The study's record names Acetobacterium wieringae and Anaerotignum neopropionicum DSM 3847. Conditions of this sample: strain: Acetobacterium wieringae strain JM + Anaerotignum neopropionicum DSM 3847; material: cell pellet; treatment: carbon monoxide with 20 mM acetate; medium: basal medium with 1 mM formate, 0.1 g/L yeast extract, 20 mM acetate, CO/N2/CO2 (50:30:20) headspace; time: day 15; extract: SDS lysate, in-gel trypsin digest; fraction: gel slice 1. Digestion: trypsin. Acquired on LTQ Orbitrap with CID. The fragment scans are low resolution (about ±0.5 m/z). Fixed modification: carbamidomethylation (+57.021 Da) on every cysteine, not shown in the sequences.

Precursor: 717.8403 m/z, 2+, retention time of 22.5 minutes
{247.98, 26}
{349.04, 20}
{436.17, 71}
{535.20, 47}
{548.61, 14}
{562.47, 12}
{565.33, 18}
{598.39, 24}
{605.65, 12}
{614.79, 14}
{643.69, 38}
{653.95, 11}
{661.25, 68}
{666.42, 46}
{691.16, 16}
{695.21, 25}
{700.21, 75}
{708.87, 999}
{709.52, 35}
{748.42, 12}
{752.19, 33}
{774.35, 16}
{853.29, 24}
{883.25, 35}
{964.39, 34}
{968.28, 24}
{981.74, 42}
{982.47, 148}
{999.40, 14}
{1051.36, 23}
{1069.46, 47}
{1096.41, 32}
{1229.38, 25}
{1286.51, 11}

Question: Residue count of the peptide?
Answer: Residue count: 13.

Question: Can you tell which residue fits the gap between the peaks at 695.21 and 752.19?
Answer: The residue matching the gap of 56.98 is glycine (G), residue mass 57.02.

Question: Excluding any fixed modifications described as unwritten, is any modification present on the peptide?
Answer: No modifications to list.

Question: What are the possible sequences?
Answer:
1. QPLKDTGCVSCGL, probability 0.99

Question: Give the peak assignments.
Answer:
349.04	y3
436.17	y4
535.20	y5
695.21	y6
752.19	y7
853.29	y8
968.28	y9
1096.41	y10
999.40	b9
565.33	b5-NH3
666.42	b6-NH3
883.25	b8-NH3
982.47	b9-NH3
1069.46	b10-NH3
1229.38	b11-NH3
1286.51	b12-NH3
708.87	parent-H2O++

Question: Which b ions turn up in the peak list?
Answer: b9.